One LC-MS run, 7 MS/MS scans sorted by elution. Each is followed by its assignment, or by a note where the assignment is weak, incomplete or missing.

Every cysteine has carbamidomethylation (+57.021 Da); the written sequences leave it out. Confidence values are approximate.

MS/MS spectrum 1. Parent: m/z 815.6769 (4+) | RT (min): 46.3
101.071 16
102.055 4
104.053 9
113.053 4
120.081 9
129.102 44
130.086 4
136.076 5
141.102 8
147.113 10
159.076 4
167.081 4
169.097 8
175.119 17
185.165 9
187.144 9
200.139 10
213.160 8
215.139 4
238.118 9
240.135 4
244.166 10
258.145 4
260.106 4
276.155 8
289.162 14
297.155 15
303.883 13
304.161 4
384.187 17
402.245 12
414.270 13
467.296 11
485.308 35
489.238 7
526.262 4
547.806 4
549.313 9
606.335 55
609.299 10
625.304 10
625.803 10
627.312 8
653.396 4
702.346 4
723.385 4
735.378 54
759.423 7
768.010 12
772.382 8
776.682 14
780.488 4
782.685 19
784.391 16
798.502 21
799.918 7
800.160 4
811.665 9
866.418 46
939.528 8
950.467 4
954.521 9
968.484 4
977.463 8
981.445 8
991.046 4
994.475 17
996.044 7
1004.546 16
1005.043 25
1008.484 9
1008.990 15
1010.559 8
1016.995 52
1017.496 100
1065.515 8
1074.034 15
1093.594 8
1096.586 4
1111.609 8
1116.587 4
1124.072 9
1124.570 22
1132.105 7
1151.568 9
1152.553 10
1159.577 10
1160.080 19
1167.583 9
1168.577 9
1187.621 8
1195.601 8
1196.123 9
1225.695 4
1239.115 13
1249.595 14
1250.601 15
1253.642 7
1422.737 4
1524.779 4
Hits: {"AKTALPAQSAATLPARTQETPSAQMEGFLNR via the M+3 peak": "confident, 98%"}
Annotated peaks:
175.119: y1 +R
289.162: y2 +N
402.245: y3 +L
549.313: y4 +F
606.335: y5 +G
735.378: y6 +E
866.418: y7 +M
994.475: y8 +Q
1065.515: y9 +A
1152.553: y10 +S
1249.595: y11 +P
625.304: y11^2+
1016.995: y18^2+
1124.072: y20^2+ +TL
1159.577: y21^2+ +A
200.139: b2 +AK
485.308: b5 +TAL
653.396: b7 +PA
939.528: b10 +QSA
1010.559: b11 +A
1111.609: b12 +T
1004.546: b20^2+
1096.586: b22^2+ +PS
1132.105: b23^2+ +A
1196.123: b24^2+ +Q
1008.484: y18-NH3^2+
467.296: b5-H2O
1093.594: b12-H2O
1187.621: b24-NH3^2+
141.102: int(PA-CO)
159.076: int(SA)
169.097: int(PA)
187.144: int(TL-CO)
215.139: int(TL)
260.106: int(QM)
297.155: int(PAQ)
384.187: int(PAQS)
414.270: int(KTAL)
526.262: int(PAQSAA)
101.071: imm. Q
102.055: imm. E
104.053: imm. M
120.081: imm. F
625.803: y11^2+ iso1
1005.043: b20^2+ iso1
1008.990: y18-NH3^2+ iso1
1017.496: y18^2+ iso1
1124.570: y20^2+ iso1
1160.080: y21^2+ iso1
1250.601: y11 iso1

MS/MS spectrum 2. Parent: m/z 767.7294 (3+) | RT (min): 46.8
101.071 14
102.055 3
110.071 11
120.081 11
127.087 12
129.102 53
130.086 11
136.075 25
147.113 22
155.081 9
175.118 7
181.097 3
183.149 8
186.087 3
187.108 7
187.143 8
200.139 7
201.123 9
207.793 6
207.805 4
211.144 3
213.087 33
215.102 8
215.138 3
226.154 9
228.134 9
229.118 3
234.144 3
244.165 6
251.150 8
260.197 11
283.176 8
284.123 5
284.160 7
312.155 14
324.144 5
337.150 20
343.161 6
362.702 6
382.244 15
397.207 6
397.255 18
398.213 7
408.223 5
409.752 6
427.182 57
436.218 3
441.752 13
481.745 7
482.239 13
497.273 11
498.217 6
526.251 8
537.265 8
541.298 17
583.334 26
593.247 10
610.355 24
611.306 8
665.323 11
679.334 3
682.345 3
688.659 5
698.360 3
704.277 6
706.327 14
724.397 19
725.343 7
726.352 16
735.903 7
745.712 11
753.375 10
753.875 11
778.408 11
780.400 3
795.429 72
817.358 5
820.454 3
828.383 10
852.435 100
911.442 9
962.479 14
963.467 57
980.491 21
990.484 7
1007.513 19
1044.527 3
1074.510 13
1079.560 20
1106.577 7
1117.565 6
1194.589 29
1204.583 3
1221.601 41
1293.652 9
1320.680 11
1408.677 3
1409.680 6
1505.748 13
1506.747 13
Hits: {"GPKVDINAPDVDVQGPDWHLK via the M+1 peak": "confident, 99%"}
Annotated peaks:
147.113: y1 +K
260.197: y2 +L
397.255: y3 +H
583.334: y4 +W
698.360: y5 +D
398.213: y6^2+ +P
852.435: y7 +G
980.491: y8 +Q
1079.560: y9 +V
1194.589: y10 +D
1293.652: y11 +V
1408.677: y12 +D
155.081: b2 +GP
283.176: b3 +K
382.244: b4 +V
497.273: b5 +D
610.355: b6 +I
724.397: b7 +N
362.702: b7^2+
795.429: b8 +A
1007.513: b10 +PD
1106.577: b11 +V
1221.601: b12 +D
611.306: b12^2+
1320.680: b13 +V
1505.748: b15 +QG
753.375: b15^2+
129.102: y1-H2O
130.086: y1-NH3
962.479: y8-H2O
963.467: y8-NH3
481.745: y8-H2O^2+
482.239: y8-NH3^2+
778.408: b8-NH3
990.484: b10-NH3
1204.583: b12-NH3
127.087: a2
186.087: int(NA)
187.108: int(VD-CO)
200.139: int(IN-CO)
201.123: int(DI-CO)
213.087: int(PD)
215.102: int(VD)
226.154: int(PK)
228.134: int(IN)
229.118: int(DI)
251.150: int(HL)
284.123: int(APD)
312.155: int(PDV)
324.144: int(WH)
343.161: int(DIN)
427.182: int(PDVD)
526.251: int(PDVDV)
101.071: imm. Q
110.071: imm. H
753.875: b15^2+ iso1
1409.680: y12 iso1
1506.747: b15 iso1

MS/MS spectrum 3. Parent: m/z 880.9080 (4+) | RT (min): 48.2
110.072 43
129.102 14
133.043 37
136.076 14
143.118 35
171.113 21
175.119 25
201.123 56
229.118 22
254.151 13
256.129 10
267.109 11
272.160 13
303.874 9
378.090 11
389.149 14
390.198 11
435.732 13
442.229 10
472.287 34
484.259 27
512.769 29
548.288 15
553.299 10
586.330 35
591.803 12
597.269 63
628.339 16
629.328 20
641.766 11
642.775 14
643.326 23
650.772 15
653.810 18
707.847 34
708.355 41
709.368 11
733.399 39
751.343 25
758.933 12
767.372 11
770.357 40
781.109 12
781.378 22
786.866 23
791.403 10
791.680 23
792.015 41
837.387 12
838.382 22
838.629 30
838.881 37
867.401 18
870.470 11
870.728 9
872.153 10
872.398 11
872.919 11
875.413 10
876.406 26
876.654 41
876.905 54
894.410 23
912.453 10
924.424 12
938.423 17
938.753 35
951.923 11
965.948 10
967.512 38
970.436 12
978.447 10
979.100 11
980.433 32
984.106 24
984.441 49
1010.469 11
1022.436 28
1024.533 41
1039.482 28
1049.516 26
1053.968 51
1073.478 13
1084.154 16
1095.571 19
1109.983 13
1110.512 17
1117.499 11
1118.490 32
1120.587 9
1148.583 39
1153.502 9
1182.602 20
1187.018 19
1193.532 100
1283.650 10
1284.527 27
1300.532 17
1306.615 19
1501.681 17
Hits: unassigned

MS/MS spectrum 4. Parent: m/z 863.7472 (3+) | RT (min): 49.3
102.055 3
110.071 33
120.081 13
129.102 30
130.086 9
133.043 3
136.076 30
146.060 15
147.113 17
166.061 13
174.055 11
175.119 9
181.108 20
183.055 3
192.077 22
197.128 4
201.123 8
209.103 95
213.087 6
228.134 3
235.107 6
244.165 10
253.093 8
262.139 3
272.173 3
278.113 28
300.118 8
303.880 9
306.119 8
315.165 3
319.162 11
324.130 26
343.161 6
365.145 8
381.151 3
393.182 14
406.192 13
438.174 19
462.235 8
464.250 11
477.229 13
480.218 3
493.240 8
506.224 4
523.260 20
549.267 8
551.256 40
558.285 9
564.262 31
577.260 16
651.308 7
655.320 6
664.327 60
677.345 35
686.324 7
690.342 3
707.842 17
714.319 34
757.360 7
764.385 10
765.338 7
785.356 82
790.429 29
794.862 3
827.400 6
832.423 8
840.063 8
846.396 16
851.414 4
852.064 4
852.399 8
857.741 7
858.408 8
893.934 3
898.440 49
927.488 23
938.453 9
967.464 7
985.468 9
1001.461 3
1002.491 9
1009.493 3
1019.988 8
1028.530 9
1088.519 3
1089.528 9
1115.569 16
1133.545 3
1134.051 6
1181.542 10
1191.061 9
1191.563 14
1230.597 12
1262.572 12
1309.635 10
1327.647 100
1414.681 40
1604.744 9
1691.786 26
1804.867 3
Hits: {"AHDGGIYAISW(+3.99)SPDSTHLLSASGDK": "fairly confident, 90%"}
Mass error: +2.1 ppm
Annotated peaks:
147.113: y1 +K
262.139: y2 +D
319.162: y3 +G
406.192: y4 +S
477.229: y5 +A
564.262: y6 +S
677.345: y7 +L
790.429: y8 +L
927.488: y9 +H
464.250: y9^2+
1028.530: y10 +T
1115.569: y11 +S
558.285: y11^2+
1230.597: y12 +D
1327.647: y13 +P
664.327: y13^2+
1414.681: y14 +S
707.842: y14^2+
1604.744: y15 +W(+3.99)
1691.786: y16 +S
846.396: y16^2+
1804.867: y17 +I
938.453: y18^2+ +A
1019.988: y19^2+ +Y
1133.545: y22^2+ +GGI
1191.061: y23^2+ +D
840.063: y24^3+ +H
209.103: b2 +AH
324.130: b3 +D
381.151: b4 +G
438.174: b5 +G
551.256: b6 +I
714.319: b7 +Y
785.356: b8 +A
393.182: b8^2+
898.440: b9 +I
985.468: b10 +S
493.240: b10^2+
1262.572: b12 +W(+3.99)S
129.102: y1-H2O
130.086: y1-NH3
1309.635: y13-H2O
655.320: y13-H2O^2+
893.934: y17-H2O^2+
306.119: b3-H2O
967.464: b10-H2O
181.108: a2
523.260: a6
686.324: a7
757.360: a8
857.741: p-H2O^3+
201.123: int(IS)
213.087: int(PD)
228.134: int(GGI)
235.107: int(YA)
253.093: int(HD)
278.113: int(SW(+3.99))
300.118: int(SPD)
343.161: int(DGGI)
365.145: int(SW(+3.99)S)
462.235: int(AISW(+3.99))
651.308: int(PDSTHL)
110.071: imm. H
136.076: imm. Y
1134.051: y22^2+ iso1
1191.563: y23^2+ iso1

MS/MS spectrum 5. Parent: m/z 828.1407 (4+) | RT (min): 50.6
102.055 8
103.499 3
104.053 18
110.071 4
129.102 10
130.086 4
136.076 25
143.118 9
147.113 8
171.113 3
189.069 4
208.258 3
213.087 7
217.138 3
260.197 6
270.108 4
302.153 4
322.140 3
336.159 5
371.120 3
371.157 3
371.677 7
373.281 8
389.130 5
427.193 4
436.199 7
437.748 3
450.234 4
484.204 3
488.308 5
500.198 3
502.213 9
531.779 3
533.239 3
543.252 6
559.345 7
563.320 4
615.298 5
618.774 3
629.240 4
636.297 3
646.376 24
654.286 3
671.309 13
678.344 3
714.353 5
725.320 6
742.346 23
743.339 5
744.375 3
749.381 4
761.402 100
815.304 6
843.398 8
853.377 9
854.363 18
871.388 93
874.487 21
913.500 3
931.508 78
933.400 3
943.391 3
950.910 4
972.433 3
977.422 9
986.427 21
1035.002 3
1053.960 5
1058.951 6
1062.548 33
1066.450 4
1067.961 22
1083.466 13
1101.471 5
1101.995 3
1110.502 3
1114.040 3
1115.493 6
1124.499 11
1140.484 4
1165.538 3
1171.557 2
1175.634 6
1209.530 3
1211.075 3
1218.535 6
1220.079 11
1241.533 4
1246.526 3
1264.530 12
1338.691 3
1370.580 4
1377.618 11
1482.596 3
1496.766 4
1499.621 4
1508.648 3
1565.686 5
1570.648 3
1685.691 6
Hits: {"QREEQAEPDGTEEADKSAYLMGLN(+0.98)SADLLK": "confident, 99%"}
Mass error: -0.5 ppm
Annotated peaks:
147.113: y1 +K
260.197: y2 +L
373.281: y3 +L
488.308: y4 +D
559.345: y5 +A
646.376: y6 +S
761.402: y7 +N(+0.98)
874.487: y8 +L
437.748: y8^2+
931.508: y9 +G
1062.548: y10 +M
531.779: y10^2+
1175.634: y11 +L
1338.691: y12 +Y
1496.766: y14 +SA
1035.002: y19^2+
1114.040: y21^2+ +GT
1171.557: y22^2+ +D
1220.079: y23^2+ +P
543.252: b4
671.309: b5 +Q
336.159: b5^2+
742.346: b6 +A
371.677: b6^2+
871.388: b7 +E
436.199: b7^2+
1083.466: b9 +PD
1140.484: b10 +G
1241.533: b11 +T
1370.580: b12 +E
1499.621: b13 +E
1570.648: b14 +A
1685.691: b15 +D
950.910: b17^2+ +KS
986.427: b18^2+ +A
1067.961: b19^2+ +Y
1124.499: b20^2+ +L
1218.535: b22^2+ +MG
129.102: y1-H2O
130.086: y1-NH3
744.375: y7-NH3
913.500: y9-H2O
1211.075: y23-H2O^2+
654.286: b5-NH3
725.320: b6-NH3
853.377: b7-H2O
854.363: b7-NH3
427.193: b7-H2O^2+
1066.450: b9-NH3
1482.596: b13-NH3
977.422: b18-H2O^2+
1058.951: b19-H2O^2+
1115.493: b20-H2O^2+
1209.530: b22-H2O^2+
714.353: a6
843.398: a7
143.118: int(GL-CO)
171.113: int(GL)
189.069: int(MG)
213.087: int(PD)
270.108: int(PDG)
302.153: int(LMG)
322.140: int(SAY)
371.157: int(PDGT)
389.130: int(N(+0.98)SAD)
450.234: int(KSAY)
500.198: int(PDGTE)
629.240: int(PDGTEE)
102.055: imm. E
104.053: imm. M
136.076: imm. Y

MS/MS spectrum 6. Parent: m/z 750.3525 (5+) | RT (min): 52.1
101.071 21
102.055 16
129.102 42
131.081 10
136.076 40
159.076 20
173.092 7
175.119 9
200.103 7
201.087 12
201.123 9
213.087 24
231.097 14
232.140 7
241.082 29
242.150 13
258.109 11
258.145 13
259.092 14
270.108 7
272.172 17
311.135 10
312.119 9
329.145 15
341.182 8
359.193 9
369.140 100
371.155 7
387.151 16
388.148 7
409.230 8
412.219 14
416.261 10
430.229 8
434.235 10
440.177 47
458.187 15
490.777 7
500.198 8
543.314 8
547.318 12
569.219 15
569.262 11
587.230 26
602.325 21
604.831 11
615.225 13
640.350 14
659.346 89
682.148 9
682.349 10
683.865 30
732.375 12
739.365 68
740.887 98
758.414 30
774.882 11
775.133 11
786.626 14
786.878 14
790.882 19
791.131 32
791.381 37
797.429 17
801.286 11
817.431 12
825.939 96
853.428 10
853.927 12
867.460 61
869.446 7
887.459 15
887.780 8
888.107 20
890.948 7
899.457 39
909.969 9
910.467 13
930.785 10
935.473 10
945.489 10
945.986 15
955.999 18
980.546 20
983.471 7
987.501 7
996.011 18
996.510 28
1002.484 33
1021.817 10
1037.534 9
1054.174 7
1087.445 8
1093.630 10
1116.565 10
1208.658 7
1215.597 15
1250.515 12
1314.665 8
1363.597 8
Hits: {"EEQAEPDGTEDADKSAYLM(+15.99)GLNSADLLKGLCHPR via the M+1 peak": "confident, 99%"}
Annotated peaks:
175.119: y1 +R
272.172: y2 +P
409.230: y3 +H
569.262: y4 +C
682.349: y5 +L
739.365: y6 +G
867.460: y7 +K
434.235: y7^2+
980.546: y8 +L
490.777: y8^2+
1093.630: y9 +L
547.318: y9^2+
1208.658: y10 +D
604.831: y10^2+
640.350: y11^2+ +A
683.865: y12^2+ +S
740.887: y13^2+ +N
797.429: y14^2+ +L
825.939: y15^2+ +G
899.457: y16^2+ +M(+15.99)
955.999: y17^2+ +L
1037.534: y18^2+ +Y
1116.565: y20^2+ +SA
887.780: y24^3+
930.785: y25^3+ +E
983.471: y27^3+ +GT
1021.817: y28^3+ +D
1054.174: y29^3+ +P
259.092: b2 +EE
387.151: b3 +Q
458.187: b4 +A
587.230: b5 +E
732.375: y13-NH3^2+
817.431: y15-NH3^2+
890.948: y16-NH3^2+
241.082: b2-H2O
369.140: b3-H2O
440.177: b4-H2O
569.219: b5-H2O
102.055: a1
231.097: a2
131.081: int(GT-CO)
159.076: int(GT)
173.092: int(AE-CO)
200.103: int(QA)
201.087: int(AE)
213.087: int(PD)
258.109: int(EQ)
270.108: int(PDG)
311.135: int(EQA-H2O)
329.145: int(EQA)
371.155: int(PDGT)
388.148: int(NSAD)
500.198: int(PDGTE)
615.225: int(PDGTED)
101.071: imm. Q
136.076: imm. Y
888.107: y24^3+ iso1

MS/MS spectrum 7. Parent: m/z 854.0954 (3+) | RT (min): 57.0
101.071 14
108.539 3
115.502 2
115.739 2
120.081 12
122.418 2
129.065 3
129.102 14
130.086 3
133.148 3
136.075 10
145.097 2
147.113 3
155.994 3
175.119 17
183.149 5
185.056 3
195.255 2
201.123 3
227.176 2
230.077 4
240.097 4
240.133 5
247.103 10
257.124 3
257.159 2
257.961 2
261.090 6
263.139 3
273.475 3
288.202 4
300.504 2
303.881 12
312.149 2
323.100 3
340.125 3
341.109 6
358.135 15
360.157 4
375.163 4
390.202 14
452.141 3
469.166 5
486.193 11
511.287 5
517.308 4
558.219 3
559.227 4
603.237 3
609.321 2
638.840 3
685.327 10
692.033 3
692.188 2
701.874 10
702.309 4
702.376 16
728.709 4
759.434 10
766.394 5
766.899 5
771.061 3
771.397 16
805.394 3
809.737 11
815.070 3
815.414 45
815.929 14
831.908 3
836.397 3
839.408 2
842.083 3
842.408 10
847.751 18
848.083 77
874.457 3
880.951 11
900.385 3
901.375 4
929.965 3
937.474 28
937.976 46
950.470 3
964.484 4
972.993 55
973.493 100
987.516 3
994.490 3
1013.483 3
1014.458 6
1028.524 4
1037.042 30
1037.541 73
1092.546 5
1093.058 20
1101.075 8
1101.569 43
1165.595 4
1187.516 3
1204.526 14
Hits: {"DNQQKANEVEQMIRDLEASIAR via the M+2 peak": "confident, 99%"}
Annotated peaks:
175.119: y1 +R
517.308: y5
759.434: y7 +LE
874.457: y8 +D
701.874: y12^2+
766.394: y13^2+ +E
815.929: y14^2+ +V
937.474: y16^2+ +NE
972.993: y17^2+ +A
1037.042: y18^2+ +K
1101.075: y19^2+ +Q
230.077: b2 +DN
358.135: b3 +Q
486.193: b4 +Q
685.327: b6 +KA
964.484: y17-NH3^2+
1028.524: y18-NH3^2+
1092.546: y19-NH3^2+
340.125: b3-H2O
341.109: b3-NH3
469.166: b4-NH3
847.751: p-NH3^3+
101.071: imm. Q
702.376: y12^2+ iso1
766.899: y13^2+ iso1
848.083: p-NH3^3+ iso1
937.976: y16^2+ iso1
973.493: y17^2+ iso1
1037.541: y18^2+ iso1
1101.569: y19^2+ iso1

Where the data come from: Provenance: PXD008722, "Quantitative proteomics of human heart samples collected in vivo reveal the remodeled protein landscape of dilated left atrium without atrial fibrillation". The biological source of the sample is Homo sapiens. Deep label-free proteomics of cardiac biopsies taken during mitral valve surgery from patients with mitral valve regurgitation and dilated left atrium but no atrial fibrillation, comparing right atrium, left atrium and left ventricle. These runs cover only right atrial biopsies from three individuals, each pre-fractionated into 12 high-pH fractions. Enzyme used for proteolysis: trypsin. Peptides were fragmented with HCD and the spectra were recorded on Q Exactive.